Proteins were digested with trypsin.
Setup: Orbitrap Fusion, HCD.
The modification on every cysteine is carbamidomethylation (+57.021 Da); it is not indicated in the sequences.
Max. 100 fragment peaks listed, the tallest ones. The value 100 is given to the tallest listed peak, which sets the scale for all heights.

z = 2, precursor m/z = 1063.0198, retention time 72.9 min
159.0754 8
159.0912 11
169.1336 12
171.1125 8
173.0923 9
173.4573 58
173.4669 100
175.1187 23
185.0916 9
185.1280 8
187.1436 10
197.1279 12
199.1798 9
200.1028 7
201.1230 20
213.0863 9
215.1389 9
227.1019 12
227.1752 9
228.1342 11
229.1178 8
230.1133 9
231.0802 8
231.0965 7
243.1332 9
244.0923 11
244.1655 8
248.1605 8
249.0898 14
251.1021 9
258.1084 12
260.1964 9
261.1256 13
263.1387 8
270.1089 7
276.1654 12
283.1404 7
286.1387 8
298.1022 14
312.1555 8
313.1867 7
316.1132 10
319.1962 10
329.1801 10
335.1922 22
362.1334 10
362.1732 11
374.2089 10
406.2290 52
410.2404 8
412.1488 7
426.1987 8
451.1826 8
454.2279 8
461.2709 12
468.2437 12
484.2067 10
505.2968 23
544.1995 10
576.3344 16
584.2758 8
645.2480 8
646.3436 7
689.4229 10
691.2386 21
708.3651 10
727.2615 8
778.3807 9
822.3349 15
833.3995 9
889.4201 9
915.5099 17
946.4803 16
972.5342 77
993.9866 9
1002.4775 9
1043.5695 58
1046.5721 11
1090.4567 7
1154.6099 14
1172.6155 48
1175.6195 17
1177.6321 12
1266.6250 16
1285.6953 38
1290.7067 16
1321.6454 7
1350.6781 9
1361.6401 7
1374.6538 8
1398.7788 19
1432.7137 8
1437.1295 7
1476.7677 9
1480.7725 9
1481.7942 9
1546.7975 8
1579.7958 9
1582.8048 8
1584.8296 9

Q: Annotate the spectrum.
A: {"a(2)": 173.0923, "y(2)": 248.1605, "internal-EAG": 258.1084, "b(3)-H2O": 298.1022, "b(3)": 316.1132, "internal-AVAS": 329.1801, "y(3)": 335.1922, "internal-TM[Oxidation]L": 362.1732, "internal-M[Oxidation]LL": 374.2089, "y(4)": 406.2290, "internal-ADYT": 451.1826, "y(5)": 505.2968, "y(6)": 576.3344, "y(7)": 689.4229, "b(6)": 727.2615, "b(7)-H2O": 822.3349, "y(9)": 915.5099, "y(10)": 972.5342, "y(11)": 1043.5695, "y(12)-H2O": 1154.6099, "y(12)": 1172.6155, "y(13)": 1285.6953, "y(14)": 1398.7788}

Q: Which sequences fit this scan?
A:
1) EADYTM[Oxidation]LLEAGPEIAVASTK, 99%

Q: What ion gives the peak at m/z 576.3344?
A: Assignment for m/z 576.3344: y(6), i.e. the last 6 residues (AVASTK), charge 1+.

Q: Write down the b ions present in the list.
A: b3 and b6.

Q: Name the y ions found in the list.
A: y2, y3, y4, y5, y6, y7, y9, y10, y11, y12, y13 and y14.